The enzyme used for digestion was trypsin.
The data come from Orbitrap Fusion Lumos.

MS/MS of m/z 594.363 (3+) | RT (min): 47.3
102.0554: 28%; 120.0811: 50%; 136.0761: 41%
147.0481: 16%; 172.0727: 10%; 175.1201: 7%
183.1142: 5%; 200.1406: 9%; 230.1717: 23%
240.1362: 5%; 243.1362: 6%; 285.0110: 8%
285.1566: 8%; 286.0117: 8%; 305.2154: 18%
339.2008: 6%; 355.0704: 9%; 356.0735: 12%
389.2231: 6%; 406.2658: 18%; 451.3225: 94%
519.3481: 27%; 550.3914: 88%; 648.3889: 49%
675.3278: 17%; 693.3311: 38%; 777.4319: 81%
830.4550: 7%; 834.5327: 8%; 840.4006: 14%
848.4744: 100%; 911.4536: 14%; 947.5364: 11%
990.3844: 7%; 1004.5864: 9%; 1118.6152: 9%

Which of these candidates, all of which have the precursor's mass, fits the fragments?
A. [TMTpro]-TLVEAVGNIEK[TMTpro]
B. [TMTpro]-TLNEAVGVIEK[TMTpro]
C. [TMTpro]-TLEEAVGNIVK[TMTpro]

C, [TMTpro]-TLEEAVGNIVK[TMTpro].

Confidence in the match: near certain, 99%
Ion assignments:
ion	m/z
b5	848.4744
y1	451.3225
y2	550.3914
b4	777.4319
b3	648.3889
imm. E	102.0554
b2	519.3481
b1	406.2658
tag ion	305.2154
b6	947.5364
internal GN	172.0727
b8	1118.6152
internal GNI	285.1566
y5	834.5327
b5-H2O	830.4550
internal LE	243.1362